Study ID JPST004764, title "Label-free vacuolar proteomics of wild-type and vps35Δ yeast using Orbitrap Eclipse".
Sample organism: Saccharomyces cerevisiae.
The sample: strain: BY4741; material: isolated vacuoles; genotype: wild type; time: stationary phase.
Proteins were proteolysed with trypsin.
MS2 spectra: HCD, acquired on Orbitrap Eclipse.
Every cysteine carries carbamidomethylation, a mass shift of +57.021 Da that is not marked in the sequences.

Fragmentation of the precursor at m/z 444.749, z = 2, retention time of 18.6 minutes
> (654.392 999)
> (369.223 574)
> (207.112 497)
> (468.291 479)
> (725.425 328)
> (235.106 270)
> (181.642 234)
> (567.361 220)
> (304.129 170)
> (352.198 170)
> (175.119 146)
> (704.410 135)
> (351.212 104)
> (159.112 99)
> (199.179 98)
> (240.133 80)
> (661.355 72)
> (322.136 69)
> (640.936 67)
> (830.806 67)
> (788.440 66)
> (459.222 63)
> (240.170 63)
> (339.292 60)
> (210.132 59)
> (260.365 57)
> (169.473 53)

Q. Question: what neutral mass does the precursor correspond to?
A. 887.483 Da. Working: subtract the proton mass 1.00728 from the m/z, then multiply by 2.

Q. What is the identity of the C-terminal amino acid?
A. It is arginine (R).

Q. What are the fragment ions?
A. y1 +R (175.119) | y3 +PP (369.223) | y4 +V (468.291) | y5 +V (567.361) | y6 +S (654.392) | y7 +A (725.425) | b2 +YA (235.106) | b3 +S (322.136) | y3-18 (351.212) | y3-17 (352.198) | b3-18 (304.129) | a2 (207.112)

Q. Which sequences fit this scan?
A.
1. YASVVPPR | 0.99

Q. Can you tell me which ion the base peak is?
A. m/z 654.392 corresponds to y6, i.e. the last 6 residues (SVVPPR), charge 1+.